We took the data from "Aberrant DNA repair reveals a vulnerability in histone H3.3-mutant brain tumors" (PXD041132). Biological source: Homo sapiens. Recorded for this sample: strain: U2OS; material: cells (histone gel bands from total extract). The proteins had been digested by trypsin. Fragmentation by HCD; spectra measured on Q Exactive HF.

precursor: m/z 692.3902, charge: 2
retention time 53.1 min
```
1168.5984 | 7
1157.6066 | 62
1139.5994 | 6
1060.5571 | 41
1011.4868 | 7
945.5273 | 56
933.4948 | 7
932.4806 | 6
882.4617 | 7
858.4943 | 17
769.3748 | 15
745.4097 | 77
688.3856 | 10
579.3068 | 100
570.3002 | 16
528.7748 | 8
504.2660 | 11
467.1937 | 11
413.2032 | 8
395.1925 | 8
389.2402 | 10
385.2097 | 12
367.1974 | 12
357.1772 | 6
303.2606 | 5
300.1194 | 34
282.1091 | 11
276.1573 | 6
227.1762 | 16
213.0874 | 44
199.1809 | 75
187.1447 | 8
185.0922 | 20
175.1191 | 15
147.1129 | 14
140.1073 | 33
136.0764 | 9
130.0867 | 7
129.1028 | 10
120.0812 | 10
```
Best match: LIPDSIGK(+56.03)DIEK - 0.90
Modifications: propionylation on K8
Calculated monoisotopic mass: 1382.7657 Da
Error: +0.1 ppm
Matched intensity: 78%
Bonds covered: 10 of 11
Protein match: Small ribosomal subunit protein eS1 (RPS3A, P61247)
Protein positions: 188-199
Order taken from the database: none
Labelled peaks:
```
1168.5984 | 7 none
1157.6066 | 62 y10
1139.5994 | 6 y10-H2O
1060.5571 | 41 y9
1011.4868 | 7 none
945.5273 | 56 y8
933.4948 | 7 none
932.4806 | 6 none
882.4617 | 7 none
858.4943 | 17 y7
769.3748 | 15 none
745.4097 | 77 y6
688.3856 | 10 y5
579.3068 | 100 y10++
570.3002 | 16 y10-H2O++
528.7748 | 8 none
504.2660 | 11 y4
467.1937 | 11 none
413.2032 | 8 internal IPDS
395.1925 | 8 none
389.2402 | 10 y3
385.2097 | 12 none
367.1974 | 12 none
357.1772 | 6 internal GK(+56.03)D
303.2606 | 5 none
300.1194 | 34 internal PDS
282.1091 | 11 internal PDS-H2O
276.1573 | 6 y2
227.1762 | 16 b2
213.0874 | 44 internal PD
199.1809 | 75 a2
187.1447 | 8 none
185.0922 | 20 internal PD-CO
175.1191 | 15 none
147.1129 | 14 y1
140.1073 | 33 none
136.0764 | 9 none
130.0867 | 7 y1-NH3
129.1028 | 10 y1-H2O
120.0812 | 10 none
```